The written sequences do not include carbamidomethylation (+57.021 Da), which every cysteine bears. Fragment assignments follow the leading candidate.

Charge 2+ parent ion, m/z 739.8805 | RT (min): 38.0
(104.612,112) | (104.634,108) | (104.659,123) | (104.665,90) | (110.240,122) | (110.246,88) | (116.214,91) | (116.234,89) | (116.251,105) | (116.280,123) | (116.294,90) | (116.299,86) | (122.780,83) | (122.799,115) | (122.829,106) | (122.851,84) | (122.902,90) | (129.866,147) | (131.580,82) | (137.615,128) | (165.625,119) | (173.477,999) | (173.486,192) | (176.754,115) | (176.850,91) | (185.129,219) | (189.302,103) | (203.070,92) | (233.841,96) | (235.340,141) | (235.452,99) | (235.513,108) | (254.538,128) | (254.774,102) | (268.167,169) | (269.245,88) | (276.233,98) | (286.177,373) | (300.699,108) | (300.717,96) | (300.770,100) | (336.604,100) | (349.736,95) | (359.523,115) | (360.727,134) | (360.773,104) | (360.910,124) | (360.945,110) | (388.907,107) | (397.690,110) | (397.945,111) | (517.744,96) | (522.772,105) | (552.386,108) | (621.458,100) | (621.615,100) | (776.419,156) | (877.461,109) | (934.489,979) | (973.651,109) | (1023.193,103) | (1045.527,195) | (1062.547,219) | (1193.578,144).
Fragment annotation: {"776.419": "y7", "877.461": "y8 +T", "934.489": "y9 +G", "1062.547": "y10 +Q", "1193.578": "y11 +M", "185.129": "b2 +IA", "286.177": "b3 +T", "1045.527": "y10-NH3", "522.772": "y10-H2O^2+", "268.167": "b3-H2O"}
Likeliest peptide: IATMQGTTSEVNVK
Confidence: fairly high, 90%
Mods: none; Chemical formula: C61H107N17O23S; Mass error: +1.2 ppm; Intensity explained: 29%; Bond coverage: 6 of 13; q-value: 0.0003; Observed mass: 1477.746 Da

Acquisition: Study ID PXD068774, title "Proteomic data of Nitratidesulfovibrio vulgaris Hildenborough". The material is from Nitratidesulfovibrio vulgaris str. Hildenborough. Experimental condition: strain: Hildenborough DSM 644; material: whole cell pellet; treatment: no sulfamethoxazole; dose: 0 µM; medium: hydrogen, acetate, sulfate; time: day 31, late stationary phase; extract: tryptic digest of crude extract. Protease: trypsin. Instrument: Orbitrap Fusion; fragmentation: HCD.